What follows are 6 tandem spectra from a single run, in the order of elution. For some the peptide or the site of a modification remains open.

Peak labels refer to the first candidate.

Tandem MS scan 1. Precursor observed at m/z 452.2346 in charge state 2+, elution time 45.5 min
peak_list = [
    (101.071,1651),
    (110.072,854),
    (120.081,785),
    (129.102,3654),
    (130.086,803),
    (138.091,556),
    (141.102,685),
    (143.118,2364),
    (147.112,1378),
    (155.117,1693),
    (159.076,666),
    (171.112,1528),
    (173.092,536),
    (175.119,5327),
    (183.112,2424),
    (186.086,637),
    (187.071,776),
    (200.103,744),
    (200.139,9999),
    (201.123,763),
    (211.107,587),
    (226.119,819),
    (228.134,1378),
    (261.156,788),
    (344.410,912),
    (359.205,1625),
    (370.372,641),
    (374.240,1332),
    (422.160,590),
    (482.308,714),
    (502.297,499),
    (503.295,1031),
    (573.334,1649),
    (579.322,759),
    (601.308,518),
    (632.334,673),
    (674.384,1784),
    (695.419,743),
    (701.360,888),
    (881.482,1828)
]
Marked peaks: y1 at 175.119 | b4 at 422.160 | y4 at 482.308 | y5-NH3 at 579.322 | y6 at 695.419
Leading candidate: GEVNPPLR with a sodium ion in place of a proton (+21.982 Da); the site is not settled (confidence 0.35)

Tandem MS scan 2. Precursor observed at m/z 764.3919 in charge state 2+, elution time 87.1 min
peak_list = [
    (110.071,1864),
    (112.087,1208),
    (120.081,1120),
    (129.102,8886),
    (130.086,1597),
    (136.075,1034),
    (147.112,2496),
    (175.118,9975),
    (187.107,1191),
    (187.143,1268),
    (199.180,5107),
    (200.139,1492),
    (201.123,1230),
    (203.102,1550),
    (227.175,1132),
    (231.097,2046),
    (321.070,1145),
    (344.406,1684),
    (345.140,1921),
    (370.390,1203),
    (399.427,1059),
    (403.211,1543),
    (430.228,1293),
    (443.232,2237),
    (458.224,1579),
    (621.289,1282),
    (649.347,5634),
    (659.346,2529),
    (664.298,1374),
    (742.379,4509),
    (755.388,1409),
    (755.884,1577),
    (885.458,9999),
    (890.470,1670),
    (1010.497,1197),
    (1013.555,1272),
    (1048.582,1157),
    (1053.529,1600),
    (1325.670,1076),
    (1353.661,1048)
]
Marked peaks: no ion series assigned
Leading candidate: no peptide assigned

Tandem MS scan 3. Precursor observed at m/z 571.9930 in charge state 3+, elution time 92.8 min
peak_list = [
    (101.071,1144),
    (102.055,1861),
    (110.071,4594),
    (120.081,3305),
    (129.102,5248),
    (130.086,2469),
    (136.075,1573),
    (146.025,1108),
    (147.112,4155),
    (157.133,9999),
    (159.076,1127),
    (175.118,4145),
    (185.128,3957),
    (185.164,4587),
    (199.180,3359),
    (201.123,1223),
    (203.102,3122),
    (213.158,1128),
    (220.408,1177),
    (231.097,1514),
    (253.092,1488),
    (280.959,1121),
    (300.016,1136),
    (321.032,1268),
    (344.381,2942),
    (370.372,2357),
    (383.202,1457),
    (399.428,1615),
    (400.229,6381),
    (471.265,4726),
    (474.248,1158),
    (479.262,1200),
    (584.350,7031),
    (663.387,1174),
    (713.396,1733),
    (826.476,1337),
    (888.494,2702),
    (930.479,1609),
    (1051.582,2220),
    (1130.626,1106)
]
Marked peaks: immonium Q at 101.071 | immonium E at 102.055 | immonium H at 110.071 | a2 at 157.133 | y1 at 175.118 | b2 at 185.128 | internal HD at 253.092 | y3-NH3 at 383.202 | y3 at 400.229 | y4 at 471.265 | internal LIHD at 479.262 | y5 at 584.350 | b6 at 663.387 | y6 at 713.396 | y7 at 826.476 | b8 at 888.494 | y9 at 1051.582 | b10 at 1130.626
Leading candidate: AILIHDPQLELAPQR (confidence 0.99)
Bonds covered: 8 of 14; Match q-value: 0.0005; Source protein: CDP-diacylglycerol--serine O-phosphatidyltransferase PssA (pssA, P23830)

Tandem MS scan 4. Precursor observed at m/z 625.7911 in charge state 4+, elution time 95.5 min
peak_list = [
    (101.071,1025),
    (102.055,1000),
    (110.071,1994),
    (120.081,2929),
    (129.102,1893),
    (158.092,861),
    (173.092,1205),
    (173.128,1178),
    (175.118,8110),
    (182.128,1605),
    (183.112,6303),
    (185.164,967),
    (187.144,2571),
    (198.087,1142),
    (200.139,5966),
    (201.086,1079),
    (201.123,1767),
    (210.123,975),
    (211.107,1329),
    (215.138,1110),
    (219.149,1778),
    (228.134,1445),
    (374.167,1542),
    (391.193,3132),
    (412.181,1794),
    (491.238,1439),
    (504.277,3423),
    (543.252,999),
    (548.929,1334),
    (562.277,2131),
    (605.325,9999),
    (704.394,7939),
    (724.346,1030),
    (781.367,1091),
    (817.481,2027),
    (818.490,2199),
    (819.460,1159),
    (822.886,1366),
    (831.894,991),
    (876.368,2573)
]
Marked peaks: no ion series assigned
Leading candidate: unknown

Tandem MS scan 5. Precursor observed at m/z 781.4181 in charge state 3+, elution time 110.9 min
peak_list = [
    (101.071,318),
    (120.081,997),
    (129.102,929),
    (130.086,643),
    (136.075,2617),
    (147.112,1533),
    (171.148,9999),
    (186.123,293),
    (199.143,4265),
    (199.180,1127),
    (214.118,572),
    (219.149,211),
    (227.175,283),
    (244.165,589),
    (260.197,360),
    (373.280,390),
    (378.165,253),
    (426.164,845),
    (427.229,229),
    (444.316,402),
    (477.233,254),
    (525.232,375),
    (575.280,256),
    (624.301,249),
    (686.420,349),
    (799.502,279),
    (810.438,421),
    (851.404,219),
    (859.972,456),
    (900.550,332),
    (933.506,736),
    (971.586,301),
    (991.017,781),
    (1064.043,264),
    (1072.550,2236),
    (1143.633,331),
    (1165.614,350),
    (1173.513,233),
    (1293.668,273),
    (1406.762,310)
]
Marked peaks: immonium Q at 101.071 | immonium F at 120.081 | y1-H2O at 129.102 | y1-NH3 at 130.086 | immonium Y at 136.075 | y1 at 147.112 | a2 at 171.148 | internal VN-CO at 186.123 | b2 at 199.143 | internal LI-CO at 199.180 | internal VN at 214.118 | internal LI at 227.175 | y2 at 260.197 | y3 at 373.280 | internal VYD at 378.165 | internal YDF at 426.164 | internal LNQA at 427.229 | y4 at 444.316 | b4 at 477.233 | internal VYDF at 525.232 | b5 at 624.301 | y6 at 686.420 | y7 at 799.502 | y15^2 at 810.438 | y16^2 at 859.972 | y8 at 900.550 | y17^2 at 933.506 | y9 at 971.586 | y18^2 at 991.017 | y19-NH3^2 at 1064.043 | y19^2 at 1072.550 | y11 at 1165.614 | y12 at 1293.668 | y13 at 1406.762
Leading candidate: VVYDFVNVIQGDATLNQALIK and a sodium ion in place of a proton (+21.982 Da), position not fixed by the fragments (confidence 0.90)
Source protein: Septum site-determining protein MinD (minD, P0AEZ5)

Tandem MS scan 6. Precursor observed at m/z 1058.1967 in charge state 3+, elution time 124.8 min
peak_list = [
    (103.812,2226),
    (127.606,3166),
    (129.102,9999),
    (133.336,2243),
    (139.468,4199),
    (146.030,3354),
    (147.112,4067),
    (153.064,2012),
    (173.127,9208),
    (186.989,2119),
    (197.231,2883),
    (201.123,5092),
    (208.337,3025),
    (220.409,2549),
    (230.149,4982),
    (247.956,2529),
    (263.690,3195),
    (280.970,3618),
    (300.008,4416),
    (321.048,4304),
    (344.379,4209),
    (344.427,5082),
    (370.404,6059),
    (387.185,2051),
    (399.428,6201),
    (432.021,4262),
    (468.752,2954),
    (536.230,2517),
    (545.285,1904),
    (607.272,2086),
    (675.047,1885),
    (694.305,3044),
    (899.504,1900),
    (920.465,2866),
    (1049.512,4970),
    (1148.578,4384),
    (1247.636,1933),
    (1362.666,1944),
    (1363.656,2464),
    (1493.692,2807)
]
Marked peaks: y1-H2O at 129.102 | y1 at 147.112 | a2 at 173.127 | b2 at 201.123 | y3-H2O at 387.185 | y4 at 536.230 | b5 at 545.285 | y5 at 607.272 | y6 at 694.305 | b8 at 899.504 | y8 at 920.465 | y9 at 1049.512 | y10 at 1148.578 | y11 at 1247.636 | y25-NH3^2 at 1363.656
Leading candidate: SITKDQIIEAVAAMSVMDVVELISAMEEK plus a sodium ion in place of a proton (+21.982 Da), site not determined (confidence 0.40)

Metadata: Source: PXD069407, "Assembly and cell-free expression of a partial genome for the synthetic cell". A multicistronic plasmid carrying several genes relevant to a synthetic cell, forming a partial minimal genome, was expressed in the recombinant PURE cell-free system. Sample conditions: material: cell-free expression reaction (PURE system); time: 16 h at 37 °C; extract: tryptic digest. The proteins had been digested by trypsin. MS used: Q Exactive.